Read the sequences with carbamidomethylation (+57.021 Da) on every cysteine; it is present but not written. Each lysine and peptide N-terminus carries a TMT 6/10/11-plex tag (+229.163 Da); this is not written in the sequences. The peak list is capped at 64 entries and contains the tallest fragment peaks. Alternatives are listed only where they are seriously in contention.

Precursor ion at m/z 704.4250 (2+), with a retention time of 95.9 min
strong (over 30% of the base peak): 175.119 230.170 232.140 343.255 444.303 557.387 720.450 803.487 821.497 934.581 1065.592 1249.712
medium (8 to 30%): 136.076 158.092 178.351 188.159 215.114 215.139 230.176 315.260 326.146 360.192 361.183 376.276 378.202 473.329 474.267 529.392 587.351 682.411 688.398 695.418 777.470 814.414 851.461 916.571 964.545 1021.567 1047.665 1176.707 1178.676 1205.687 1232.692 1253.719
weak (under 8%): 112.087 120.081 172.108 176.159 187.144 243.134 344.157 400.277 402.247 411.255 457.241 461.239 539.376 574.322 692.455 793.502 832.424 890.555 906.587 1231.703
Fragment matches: y2 = 232.140, whole tag = 230.170, b5 = 821.497, y9 = 1065.592, b4 = 720.450, b3 = 557.387, y1 = 175.119, b6 = 934.581, b1 = 343.255, b5-H2O = 803.487, b2 = 444.303, a1 = 315.260, y7 = 851.461, y8 = 964.545, y1-NH3 = 158.092, b6-H2O = 916.571, internal-TL = 215.139, y2-NH3 = 215.114, y6 = 688.398, imm(Y) = 136.076, b7 = 1047.665, prec-H2O++ = 695.418, internal-TLY-H2O = 360.192, internal-TLY = 378.202, b8 = 1176.707, y4 = 474.267, y5 = 587.351, a3 = 529.392, y3 = 361.183, a4 = 692.455, a6 = 906.587, internal-TL-CO = 187.144, y4-NH3 = 457.241, imm(R-NH3) = 112.087, y3-NH3 = 344.157, internal-LE = 243.134, a5 = 793.502, b3-H2O = 539.376
Peptide: LTLYTLLEGR
ID confidence: 0.99
Molecular formula: C62[13C]4H111N14[15N]O18; Theoretical neutral mass: 1406.8336 Da; Precursor error: +1.3 ppm; Bonds covered: 9 of 9; Protein's organism: Mus musculus

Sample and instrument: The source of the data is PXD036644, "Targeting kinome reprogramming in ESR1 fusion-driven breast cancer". Species in the dataset: Homo sapiens and Mus musculus. Experimental condition: material: patient-derived xenograft tumor; clinical group: ER-positive breast cancer; fraction: 04. Proteins were subjected to digestion with trypsin. The spectra come from LTQ Orbitrap, and fragmentation was by HCD.